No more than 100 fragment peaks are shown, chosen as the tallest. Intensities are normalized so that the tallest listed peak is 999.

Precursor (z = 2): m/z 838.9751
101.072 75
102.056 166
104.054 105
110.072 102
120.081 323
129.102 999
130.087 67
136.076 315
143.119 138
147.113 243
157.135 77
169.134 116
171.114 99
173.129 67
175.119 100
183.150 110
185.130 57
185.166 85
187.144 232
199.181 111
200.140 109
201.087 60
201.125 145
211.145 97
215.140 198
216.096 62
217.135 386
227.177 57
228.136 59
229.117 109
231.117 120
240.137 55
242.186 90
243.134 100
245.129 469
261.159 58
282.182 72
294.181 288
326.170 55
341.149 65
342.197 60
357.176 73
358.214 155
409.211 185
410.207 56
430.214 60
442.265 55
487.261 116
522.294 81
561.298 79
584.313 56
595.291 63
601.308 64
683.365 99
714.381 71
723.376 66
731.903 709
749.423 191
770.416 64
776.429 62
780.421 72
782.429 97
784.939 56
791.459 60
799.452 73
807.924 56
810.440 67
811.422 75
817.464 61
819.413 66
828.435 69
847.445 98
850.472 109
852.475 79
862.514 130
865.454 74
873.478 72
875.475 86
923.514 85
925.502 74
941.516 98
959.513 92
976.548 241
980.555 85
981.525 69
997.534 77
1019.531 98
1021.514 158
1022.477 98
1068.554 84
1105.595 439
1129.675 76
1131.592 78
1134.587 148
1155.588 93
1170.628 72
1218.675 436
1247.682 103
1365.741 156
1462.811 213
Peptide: ITPFLENLNLLDFK (confidence 99%)
Chemical formula: C80H125N17O22
Precursor error: +10.2 ppm
Share of listed intensity explained: 45%
Measured neutral mass: 1675.936 Da
Order not shown by the fragments: N9-L10
Explained peaks:
mz,ion
147.113,y1
294.181,y2
409.211,y3
522.294,y4
749.423,y6
862.514,y7
976.548,y8
1105.595,y9
1218.675,y10
1365.741,y11
683.365,y11++
1462.811,y12
731.903,y12++
782.429,y13++
215.140,b2
129.102,y1-H2O
130.087,y1-NH3
959.513,y8-NH3
187.144,a2
357.176,int(LEN)
358.214,int(PFL)
714.381,int(PFLENL)
102.056,Imm-E
120.081,Imm-F

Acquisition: Species in the dataset: Nitratidesulfovibrio vulgaris str. Hildenborough and Methanococcus maripaludis S2. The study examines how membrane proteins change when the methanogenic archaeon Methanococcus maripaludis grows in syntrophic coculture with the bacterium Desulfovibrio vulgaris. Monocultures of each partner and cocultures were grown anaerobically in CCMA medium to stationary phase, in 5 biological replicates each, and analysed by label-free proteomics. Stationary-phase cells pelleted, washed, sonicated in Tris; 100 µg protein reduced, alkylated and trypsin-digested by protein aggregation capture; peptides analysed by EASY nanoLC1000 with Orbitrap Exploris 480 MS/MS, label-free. Experimental condition: treatment: monoculture; material: whole cells; medium: CCMA medium, anaerobic, 37 °C; time: stationary phase. Enzymatic digestion was performed using trypsin. Run on Orbitrap Exploris 480, fragmented with HCD.